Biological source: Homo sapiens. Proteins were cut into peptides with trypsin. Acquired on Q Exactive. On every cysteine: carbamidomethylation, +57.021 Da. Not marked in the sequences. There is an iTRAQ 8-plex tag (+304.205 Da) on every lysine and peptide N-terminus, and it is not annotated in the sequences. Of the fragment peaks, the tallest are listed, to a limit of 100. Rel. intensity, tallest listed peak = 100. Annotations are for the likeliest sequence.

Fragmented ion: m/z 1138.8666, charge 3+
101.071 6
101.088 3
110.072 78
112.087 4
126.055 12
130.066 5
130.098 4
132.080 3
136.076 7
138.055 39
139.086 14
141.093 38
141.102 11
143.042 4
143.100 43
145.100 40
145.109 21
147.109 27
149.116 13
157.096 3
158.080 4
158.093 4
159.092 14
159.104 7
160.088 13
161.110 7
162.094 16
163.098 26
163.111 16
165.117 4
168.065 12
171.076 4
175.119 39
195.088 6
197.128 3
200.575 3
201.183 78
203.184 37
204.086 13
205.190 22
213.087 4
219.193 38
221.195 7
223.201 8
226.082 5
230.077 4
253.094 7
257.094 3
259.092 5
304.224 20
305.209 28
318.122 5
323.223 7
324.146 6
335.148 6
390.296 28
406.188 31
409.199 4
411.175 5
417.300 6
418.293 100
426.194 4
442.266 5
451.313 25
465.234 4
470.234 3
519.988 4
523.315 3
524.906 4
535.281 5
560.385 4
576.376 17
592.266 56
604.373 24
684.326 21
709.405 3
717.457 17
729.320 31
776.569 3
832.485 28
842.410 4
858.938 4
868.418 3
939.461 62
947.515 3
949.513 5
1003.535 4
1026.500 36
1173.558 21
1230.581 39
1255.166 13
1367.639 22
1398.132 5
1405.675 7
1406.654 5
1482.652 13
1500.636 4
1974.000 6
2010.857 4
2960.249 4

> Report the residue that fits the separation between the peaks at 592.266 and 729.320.
The distance between the peaks is 137.054, which fits the residue mass of histidine (H), 137.059.

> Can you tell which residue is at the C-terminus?
R, that is, arginine.

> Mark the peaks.
418.293 b1+; 110.072 imm. H; 939.461 y7+; 592.266 y4+; 175.119 y1+; 1230.581 y10+; 1026.500 y8+; 729.320 y5+; 406.188 y3+; 390.296 a1+; 832.485 b4+; 604.373 b2+; 1367.639 y11+; 684.326 y11++; 1173.558 y9+; 717.457 b3+; 576.376 a2+; 159.092 imm. W; 1482.652 y12+; 1405.675 b9+; 253.094 internal-DH; 335.148 y2+; 195.088 internal-HG; 324.146 internal-HW; 101.071 imm. Q; 318.122 y2-NH3+; 230.077 internal-DN; 842.410 y6+; 158.093 y1-NH3+; 112.087 imm. R-NH3; 470.234 y7++

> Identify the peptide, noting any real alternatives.
LWLDNTENDLNQGDDHGFSPLHWACR, 0.99

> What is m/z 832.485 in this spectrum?
The m/z 832.485 peak is b4+, meaning the first 4 residues (LWLD), charge 1+.

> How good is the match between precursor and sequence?
Since the calculated m/z is 1138.8670, the error works out to -0.3 ppm.

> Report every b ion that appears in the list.
b1, b2, b3, b4 and b9.

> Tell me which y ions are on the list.
y1, y2, y3, y4, y5, y6, y7, y8, y9, y10, y11 and y12.